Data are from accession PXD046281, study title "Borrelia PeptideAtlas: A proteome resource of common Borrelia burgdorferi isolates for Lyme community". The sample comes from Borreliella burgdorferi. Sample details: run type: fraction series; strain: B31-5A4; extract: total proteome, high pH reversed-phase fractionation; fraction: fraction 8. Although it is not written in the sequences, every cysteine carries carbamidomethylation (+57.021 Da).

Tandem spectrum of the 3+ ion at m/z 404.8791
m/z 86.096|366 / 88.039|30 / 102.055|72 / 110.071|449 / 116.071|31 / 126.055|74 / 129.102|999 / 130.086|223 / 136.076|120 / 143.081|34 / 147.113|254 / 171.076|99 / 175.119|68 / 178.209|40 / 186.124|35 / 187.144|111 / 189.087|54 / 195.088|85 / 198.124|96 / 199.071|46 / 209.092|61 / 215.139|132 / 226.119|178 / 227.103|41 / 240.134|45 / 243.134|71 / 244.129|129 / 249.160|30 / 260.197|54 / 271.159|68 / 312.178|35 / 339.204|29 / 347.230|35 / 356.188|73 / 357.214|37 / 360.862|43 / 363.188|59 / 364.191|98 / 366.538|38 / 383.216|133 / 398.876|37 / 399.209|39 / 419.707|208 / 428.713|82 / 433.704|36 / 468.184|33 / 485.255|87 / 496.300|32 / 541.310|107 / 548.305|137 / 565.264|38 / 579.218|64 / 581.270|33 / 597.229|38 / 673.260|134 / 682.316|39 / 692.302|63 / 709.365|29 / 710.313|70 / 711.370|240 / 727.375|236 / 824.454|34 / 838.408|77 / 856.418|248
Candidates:
1) N(+0.98)KIEGEHGSLK 0.99
Mods: deamidation on N1 | Calculated monoisotopic mass: 1211.6146 Da | Share of listed intensity explained: 67% | Observed mass: 1211.615 Da | Residues whose order the peaks leave open: G5-E6, H7-G8
Fragment matches: 86.096 = L/I immonium; 88.039 = a1+; 102.055 = E immonium; 110.071 = H immonium; 129.102 = y1-H2O+; 130.086 = y1-NH3+; 147.113 = y1+; 195.088 = int(HG); 215.139 = int(IE-CO); 226.119 = b2-H2O+; 227.103 = b2-NH3+; 243.134 = int(IE); 244.129 = b2+; 260.197 = y2+; 271.159 = y5++; 339.204 = b3-H2O+; 347.230 = y3+; 357.214 = b3+; 364.191 = y7++; 366.538 = y10+++; 398.876 = parent-H2O+++; 399.209 = parent-H2O+++ iso1; 419.707 = y8-H2O++; 428.713 = y8++; 433.704 = b8++; 485.255 = y9++; 541.310 = y5+; 709.365 = y7-H2O+; 727.375 = y7+; 838.408 = y8-H2O+; 856.418 = y8+